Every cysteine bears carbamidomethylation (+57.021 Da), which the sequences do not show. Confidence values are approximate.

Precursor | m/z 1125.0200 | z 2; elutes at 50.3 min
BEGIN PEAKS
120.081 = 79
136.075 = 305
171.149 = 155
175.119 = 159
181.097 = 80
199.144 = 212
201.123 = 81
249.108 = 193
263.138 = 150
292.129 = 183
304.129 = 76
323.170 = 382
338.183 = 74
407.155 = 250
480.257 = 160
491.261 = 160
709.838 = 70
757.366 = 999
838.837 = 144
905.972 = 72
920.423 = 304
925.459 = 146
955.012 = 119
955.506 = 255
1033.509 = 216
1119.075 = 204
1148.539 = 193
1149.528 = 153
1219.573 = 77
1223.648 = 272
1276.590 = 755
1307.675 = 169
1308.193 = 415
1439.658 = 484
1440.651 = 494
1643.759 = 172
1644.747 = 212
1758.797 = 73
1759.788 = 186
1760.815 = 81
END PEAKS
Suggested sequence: VVYQDGFYGADLYGGYAAYR via the M+1 peak (fairly confident)
Calculated mass: 2247.0273 Da
Matched intensity: 63%
Annotation:
imm F: 120.08
imm Y: 136.08
a2: 171.15
y1: 175.12
b2: 199.14
internal-VY: 263.14
internal-YQ: 292.13
y2: 338.18
internal-YQD: 407.16
y4: 480.26
y7: 757.37
y8: 920.42
y9: 1033.51
y10: 1148.54
y11: 1219.57
y12: 1276.59
y13: 1439.66
y13 13C: 1440.65
y15: 1643.76
y16: 1758.80
y16 13C: 1759.79

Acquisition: This one is from Homo sapiens. For these spectra the fragmentation method was HCD.